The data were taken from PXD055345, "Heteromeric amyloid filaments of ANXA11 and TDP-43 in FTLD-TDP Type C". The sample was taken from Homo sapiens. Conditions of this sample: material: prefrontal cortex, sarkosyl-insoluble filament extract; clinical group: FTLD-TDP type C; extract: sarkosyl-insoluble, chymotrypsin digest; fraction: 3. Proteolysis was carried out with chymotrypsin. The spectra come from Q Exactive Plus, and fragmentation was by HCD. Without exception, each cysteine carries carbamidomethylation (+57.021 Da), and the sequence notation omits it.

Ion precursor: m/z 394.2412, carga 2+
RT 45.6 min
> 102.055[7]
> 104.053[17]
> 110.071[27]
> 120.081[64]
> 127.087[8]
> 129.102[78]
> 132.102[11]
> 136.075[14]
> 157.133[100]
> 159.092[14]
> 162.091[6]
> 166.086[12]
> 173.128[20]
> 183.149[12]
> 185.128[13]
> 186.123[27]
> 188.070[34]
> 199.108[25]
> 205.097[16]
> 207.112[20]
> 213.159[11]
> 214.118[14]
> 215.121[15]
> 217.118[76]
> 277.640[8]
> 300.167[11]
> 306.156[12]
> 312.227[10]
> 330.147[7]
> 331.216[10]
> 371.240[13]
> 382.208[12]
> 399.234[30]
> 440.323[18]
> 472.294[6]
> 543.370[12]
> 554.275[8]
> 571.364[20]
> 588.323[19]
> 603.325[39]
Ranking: {"KVIVMPT": "tentative, 40%"}
Neutral mass: 786.468 Da
What each peak is: y2 (217.118) | b4 (440.323) | b5 (571.364) | y1-H2O (102.055) | y2-H2O (199.108) | y3-H2O (330.147) | a5 (543.370) | immonium M (104.053)